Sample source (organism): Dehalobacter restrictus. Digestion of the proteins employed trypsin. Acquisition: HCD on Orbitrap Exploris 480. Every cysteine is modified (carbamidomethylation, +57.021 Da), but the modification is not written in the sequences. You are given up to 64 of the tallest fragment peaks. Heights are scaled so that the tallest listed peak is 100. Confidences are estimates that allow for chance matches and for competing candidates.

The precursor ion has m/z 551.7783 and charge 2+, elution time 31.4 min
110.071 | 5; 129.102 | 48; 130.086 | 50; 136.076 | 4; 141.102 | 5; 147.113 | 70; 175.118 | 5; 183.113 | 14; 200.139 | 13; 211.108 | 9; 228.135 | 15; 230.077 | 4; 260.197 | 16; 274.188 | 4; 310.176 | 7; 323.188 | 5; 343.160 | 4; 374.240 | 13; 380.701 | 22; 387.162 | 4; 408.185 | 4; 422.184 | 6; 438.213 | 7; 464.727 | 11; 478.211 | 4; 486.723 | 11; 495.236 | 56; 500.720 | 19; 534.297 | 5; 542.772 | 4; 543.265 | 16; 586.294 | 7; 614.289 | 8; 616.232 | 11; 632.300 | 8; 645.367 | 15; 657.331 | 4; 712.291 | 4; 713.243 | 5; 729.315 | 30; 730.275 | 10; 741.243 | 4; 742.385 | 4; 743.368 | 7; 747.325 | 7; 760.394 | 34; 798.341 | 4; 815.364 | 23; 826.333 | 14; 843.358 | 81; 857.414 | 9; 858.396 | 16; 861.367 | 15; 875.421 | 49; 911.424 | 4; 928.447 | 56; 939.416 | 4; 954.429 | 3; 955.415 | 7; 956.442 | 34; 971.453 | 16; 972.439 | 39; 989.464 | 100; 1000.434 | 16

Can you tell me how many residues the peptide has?
9 residues in total.

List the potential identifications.
INDDRDNLK
Est. probability: 0.99

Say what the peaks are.
y1-H2O at 129.102, y1-NH3 at 130.086, y1 at 147.113, a2 at 200.139, b2-NH3 at 211.108, b2 at 228.135, ND internal at 230.077, y2 at 260.197, y5++ at 323.188, b3 at 343.160, y3 at 374.240, y6++ at 380.701, DDR internal at 387.162, b7++ at 422.184, y7++ at 438.213, y8-NH3++ at 486.723, y8++ at 495.236, precursor-H2O++ at 542.772, precursor-NH3++ at 543.265, a5 at 586.294, b5 at 614.289, y5 at 645.367, b6-NH3 at 712.291, b6 at 729.315, y6-H2O at 742.385, y6-NH3 at 743.368, y6 at 760.394, a7 at 815.364, b7-NH3 at 826.333, b7 at 843.358, y7-H2O at 857.414, y7-NH3 at 858.396, y7 at 875.421, a8 at 928.447, b8-NH3 at 939.416, b8 at 956.442, y8-H2O at 971.453, y8-NH3 at 972.439, y8 at 989.464

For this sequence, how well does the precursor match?
We calculate m/z 551.7780, so the error is +0.5 ppm.

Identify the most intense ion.
It is y8 at m/z 989.464: the last 8 residues (NDDRDNLK), charge 1+.

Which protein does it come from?
Indole-3-glycerol phosphate synthase (trpC, A0A857DIX1), residues 36 to 44.